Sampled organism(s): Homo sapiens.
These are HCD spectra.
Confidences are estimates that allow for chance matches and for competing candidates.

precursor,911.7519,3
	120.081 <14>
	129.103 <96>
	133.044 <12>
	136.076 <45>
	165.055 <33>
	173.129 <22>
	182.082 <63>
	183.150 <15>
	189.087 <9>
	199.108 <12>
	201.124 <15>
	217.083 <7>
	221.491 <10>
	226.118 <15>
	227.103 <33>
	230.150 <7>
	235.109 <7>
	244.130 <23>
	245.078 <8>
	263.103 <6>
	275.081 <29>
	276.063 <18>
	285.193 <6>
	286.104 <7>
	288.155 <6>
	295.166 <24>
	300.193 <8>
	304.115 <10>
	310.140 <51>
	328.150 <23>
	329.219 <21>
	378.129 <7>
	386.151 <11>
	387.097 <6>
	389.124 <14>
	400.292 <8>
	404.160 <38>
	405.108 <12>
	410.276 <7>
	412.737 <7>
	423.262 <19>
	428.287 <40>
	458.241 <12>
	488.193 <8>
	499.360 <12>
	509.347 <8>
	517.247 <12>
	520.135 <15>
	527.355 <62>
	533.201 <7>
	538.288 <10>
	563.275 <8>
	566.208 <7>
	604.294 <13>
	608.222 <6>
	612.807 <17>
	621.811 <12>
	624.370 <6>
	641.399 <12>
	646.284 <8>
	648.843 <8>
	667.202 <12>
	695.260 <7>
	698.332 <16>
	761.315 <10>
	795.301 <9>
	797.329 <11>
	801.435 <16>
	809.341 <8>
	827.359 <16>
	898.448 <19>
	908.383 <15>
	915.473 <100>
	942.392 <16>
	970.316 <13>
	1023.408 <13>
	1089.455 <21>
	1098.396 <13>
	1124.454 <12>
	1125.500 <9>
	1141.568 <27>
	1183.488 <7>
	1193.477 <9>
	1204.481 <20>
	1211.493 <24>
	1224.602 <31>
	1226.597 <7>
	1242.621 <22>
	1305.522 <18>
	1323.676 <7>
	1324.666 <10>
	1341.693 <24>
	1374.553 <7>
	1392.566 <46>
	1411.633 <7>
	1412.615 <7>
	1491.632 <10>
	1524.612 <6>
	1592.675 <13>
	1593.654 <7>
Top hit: KTVVVNC[Carbamidomethyl]NPETVSTDFDEC[Carbamidomethyl]DKLY (confident)
Formula: C116H181N29O43S2
Calculated mass: 2732.2309 Da
Mass error: +1.1 ppm
Matched intensity: 73%
Cleavages seen: 19 of 22
Protein match: Carbamoyl-phosphate synthase [ammonia], mitochondrial (CPS1, P31327)
Labelled peaks:
b8	915.473
y1	182.082
b5	527.355
int(PET-18)	310.140
y11	1392.566
immonium Y	136.076
b4	428.287
int(C[Carbamidomethyl]DK)	404.160
int(PE)	227.103
b11-18	1224.602
int(NC[Carbamidomethyl])	275.081
b10	1141.568
b12	1341.693
y2	295.166
int(DK)	244.130
int(PET)	328.150
int(TV-28)	173.129
b11	1242.621
y8	1089.455
b3	329.219
y9	1204.481
y3	423.262
b8-17	898.448
int(C[Carbamidomethyl]D)	276.063
y10	1305.522
b11-18^2	612.807
y6	827.359
b7	801.435
y7	942.392
int(TV)	201.124
int(DEC[Carbamidomethyl]D)	520.135
int(NC[Carbamidomethyl]N)	389.124
immonium F	120.081
y13	1592.675
int(C[Carbamidomethyl]DKL)	517.247
b6	641.399
b11^2	621.811
int(DEC[Carbamidomethyl])	405.108
a5	499.360
immonium C(cam)	133.044
int(PE-28)	199.108
b8^2	458.241
y4	538.288
b12-17	1324.666
int(STD)	304.115
y12	1491.632
int(ST)	189.087
int(TVV)	300.193
int(DE)	245.078
int(VNC[Carbamidomethyl]N)	488.193
b5-18	509.347
a4	400.292
y6-18	809.341
b12-18	1323.676
b2	230.150
int(DFD)	378.129
int(TD)	217.083
int(EC[Carbamidomethyl]DK)	533.201
int(DF-28)	235.109
y11-18	1374.553
b4-18	410.276
int(STD-18)	286.104
int(TVS)	288.155
b6-17	624.370
int(DEC[Carbamidomethyl]-18)	387.097
int(DF)	263.103